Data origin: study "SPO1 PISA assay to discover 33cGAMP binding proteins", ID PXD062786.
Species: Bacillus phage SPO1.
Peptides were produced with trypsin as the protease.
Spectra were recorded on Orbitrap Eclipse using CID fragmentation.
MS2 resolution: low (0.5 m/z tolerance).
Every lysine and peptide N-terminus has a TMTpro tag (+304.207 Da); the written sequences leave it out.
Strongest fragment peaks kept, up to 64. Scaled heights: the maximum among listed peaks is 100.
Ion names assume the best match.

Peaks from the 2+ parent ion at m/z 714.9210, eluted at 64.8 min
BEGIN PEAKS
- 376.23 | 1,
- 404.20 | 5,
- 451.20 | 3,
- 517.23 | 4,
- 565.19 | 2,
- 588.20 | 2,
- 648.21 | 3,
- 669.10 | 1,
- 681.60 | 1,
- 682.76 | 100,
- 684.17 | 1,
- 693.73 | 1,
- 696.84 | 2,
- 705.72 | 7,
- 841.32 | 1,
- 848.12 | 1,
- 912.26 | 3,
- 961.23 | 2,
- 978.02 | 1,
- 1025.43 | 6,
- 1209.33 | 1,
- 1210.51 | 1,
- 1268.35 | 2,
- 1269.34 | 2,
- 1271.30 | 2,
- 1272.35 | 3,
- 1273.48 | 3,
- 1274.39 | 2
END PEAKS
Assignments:
ion	m/z
b1+	404.20
y1+	451.20
b2+	517.23
y3+	565.19
b3+	588.20
parent-H2O++	705.72
y6+	912.26
y7+	1025.43
Assignment: VIAEM(+15.99)GGK
Estimated probability: 0.99
Modifications: oxidation on M5
Molecular formula: C50[13C]14H111N11[15N]4O18S
Calculated monoisotopic mass: 1427.8303 Da
Error: -2.0 ppm
Share of listed intensity explained: 19%